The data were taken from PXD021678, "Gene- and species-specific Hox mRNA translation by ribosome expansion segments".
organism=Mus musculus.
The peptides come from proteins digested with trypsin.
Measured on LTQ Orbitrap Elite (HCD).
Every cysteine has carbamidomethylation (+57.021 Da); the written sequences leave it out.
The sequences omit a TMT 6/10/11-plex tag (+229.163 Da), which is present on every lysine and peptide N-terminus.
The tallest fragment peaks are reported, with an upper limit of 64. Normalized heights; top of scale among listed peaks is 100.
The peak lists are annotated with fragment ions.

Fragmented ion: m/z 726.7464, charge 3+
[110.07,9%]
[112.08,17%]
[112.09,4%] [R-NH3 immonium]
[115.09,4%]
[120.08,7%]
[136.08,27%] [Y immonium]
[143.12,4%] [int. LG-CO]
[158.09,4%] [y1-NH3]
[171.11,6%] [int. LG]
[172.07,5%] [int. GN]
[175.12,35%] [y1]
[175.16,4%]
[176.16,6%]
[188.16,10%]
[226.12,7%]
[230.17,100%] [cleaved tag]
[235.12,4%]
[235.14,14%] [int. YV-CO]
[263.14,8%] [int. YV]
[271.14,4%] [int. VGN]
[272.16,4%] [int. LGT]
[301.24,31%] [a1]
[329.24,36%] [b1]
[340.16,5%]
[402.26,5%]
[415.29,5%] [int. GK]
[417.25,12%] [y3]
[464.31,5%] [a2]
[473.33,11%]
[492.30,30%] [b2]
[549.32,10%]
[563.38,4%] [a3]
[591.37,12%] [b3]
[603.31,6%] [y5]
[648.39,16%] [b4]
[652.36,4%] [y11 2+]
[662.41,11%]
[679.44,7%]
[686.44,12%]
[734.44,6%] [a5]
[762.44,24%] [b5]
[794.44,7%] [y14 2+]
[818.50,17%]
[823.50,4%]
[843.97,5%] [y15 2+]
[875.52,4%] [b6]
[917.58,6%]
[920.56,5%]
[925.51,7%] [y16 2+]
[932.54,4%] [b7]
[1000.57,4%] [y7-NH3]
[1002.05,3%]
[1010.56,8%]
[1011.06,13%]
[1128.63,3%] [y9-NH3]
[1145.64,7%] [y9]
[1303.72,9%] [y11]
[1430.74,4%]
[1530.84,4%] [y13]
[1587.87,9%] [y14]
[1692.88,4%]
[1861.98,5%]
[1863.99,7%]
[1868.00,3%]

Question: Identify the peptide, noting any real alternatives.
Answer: VYVGNLGTGAGKGELER
Probability correct: 0.99
Also possible: none close

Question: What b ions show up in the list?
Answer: b1, b2, b3, b4, b5, b6 and b7.

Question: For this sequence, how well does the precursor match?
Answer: Compared with the calculated m/z (726.7476), the error amounts to -1.7 ppm.

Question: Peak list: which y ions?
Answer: y1, y3, y5, y9, y11, y13, y14, y15 and y16.